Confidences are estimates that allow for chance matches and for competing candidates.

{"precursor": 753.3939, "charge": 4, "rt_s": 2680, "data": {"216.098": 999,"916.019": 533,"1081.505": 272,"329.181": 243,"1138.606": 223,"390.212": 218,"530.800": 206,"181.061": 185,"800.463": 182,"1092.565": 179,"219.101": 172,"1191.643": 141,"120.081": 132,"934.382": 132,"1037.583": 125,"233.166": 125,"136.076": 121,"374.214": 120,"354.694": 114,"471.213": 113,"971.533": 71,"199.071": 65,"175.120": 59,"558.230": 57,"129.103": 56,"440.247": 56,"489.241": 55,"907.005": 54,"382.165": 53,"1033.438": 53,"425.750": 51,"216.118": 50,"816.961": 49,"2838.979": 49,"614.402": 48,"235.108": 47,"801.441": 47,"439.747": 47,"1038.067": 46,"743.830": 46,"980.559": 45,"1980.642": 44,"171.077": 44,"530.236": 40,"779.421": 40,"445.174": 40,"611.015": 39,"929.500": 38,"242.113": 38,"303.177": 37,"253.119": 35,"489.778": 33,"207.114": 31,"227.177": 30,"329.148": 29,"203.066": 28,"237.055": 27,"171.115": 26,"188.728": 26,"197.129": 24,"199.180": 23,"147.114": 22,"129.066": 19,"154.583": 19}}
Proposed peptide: SQIFSTASDNQPTVTIKVYEGERPLTK isolated at M+1 (70%) or SQIFSTASDNQ(deam)PTVTIKVYEGERPLTK (15%) or SQIFSTASDN(deam)QPTVTIKVYEGERPLTK (5%)
What each peak is (top candidate): 120.081 is imm(F), 129.103 is y1-H2O, 136.076 is imm(Y), 147.114 is y1, 199.071 is b2-NH3, 203.066 is internal SD, 207.114 is internal FS-CO, 216.098 is b2, 235.108 is internal FS, 329.181 is b3, 611.015 is y16+++, 614.402 is y5, 800.463 is y7, 816.961 is y14++, 907.005 is y16-H2O++, 916.019 is y16++, 929.500 is y8, 971.533 is y17-NH3++, 1092.565 is y9, 1191.643 is y10

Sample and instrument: This one is from Homo sapiens. enzyme=trypsin. The fragments were produced by HCD.